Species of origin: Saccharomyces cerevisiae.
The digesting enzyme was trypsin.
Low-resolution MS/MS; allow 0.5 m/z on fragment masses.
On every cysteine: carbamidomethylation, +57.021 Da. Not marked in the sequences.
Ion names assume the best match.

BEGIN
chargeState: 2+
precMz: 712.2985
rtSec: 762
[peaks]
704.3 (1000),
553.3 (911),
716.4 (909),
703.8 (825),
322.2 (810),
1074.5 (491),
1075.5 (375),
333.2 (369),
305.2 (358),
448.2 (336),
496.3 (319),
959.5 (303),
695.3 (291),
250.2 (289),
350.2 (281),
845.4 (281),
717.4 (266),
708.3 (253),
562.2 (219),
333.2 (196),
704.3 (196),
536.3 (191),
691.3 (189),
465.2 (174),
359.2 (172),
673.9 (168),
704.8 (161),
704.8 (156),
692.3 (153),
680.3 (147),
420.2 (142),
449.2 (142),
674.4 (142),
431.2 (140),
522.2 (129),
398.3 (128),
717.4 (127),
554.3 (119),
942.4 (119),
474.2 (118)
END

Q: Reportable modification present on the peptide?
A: Modifications to report: none.

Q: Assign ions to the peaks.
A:
a2+ 322.2
y3+ 333.2
b2+ 350.2
y6++ 359.2
b3+ 465.2
y4+ 496.3
y5-NH3+ 536.3
y5+ 553.3
y5+ iso1 554.3
b4-NH3+ 562.2
a5+ 680.3
b5-NH3+ 691.3
b5+ 708.3
y6+ 716.4
y6+ iso1 717.4
y7+ 845.4
y8-NH3+ 942.4
y8+ 959.5
y9+ 1074.5
y9+ iso1 1075.5

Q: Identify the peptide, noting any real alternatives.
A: WYDNEYGYSAR
Chance of being right: 0.99

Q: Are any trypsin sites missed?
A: Missed cleavages: none.